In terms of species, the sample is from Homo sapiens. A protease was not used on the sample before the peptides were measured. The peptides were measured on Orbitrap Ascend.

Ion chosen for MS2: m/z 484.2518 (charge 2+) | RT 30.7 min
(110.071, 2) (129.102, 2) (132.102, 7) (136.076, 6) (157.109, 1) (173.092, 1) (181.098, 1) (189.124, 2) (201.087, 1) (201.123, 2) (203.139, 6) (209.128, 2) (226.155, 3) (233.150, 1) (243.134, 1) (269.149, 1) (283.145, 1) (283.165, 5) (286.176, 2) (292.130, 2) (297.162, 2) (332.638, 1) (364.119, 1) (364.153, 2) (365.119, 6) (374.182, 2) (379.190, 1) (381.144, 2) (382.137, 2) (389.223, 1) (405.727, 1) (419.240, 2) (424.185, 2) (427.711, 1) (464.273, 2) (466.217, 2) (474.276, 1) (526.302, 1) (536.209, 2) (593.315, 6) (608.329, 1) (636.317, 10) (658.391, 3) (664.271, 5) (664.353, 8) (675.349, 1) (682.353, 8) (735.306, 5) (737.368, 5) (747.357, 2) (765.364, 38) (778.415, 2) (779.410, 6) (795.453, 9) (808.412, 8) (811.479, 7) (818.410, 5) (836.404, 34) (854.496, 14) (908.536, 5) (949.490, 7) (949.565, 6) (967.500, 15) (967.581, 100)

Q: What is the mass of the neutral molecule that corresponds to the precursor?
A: A neutral mass of 966.489 Da follows from (m/z − 1.00728) × 2.

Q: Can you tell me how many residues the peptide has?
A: Residue count: 9.

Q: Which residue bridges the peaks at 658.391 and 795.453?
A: Observed difference: 137.062. Matching residue: histidine (H). Residue mass: 137.059.

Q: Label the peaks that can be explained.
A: y1 +L 132.102; y2 +A 203.139; y6 658.391; y7 +H 795.453; b4 466.217; b5^2 +V 283.145; b6 +A 636.317; b7 +E 765.364; b8 +A 836.404; y7-NH3 778.415; y7-H2O^2 389.223; b7-H2O 747.357; b7-H2O^2 374.182; a6 608.329; a7 737.368; a8 808.412; p 967.500; internal HRVA 464.273; imm. H 110.071

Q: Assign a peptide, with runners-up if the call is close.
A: GDHRVAEAL 99%
Looks chimeric with: HEDPGQATL [z=2] - y2 233.150; b3 382.137; b5 536.209; b6 664.271; b7 735.306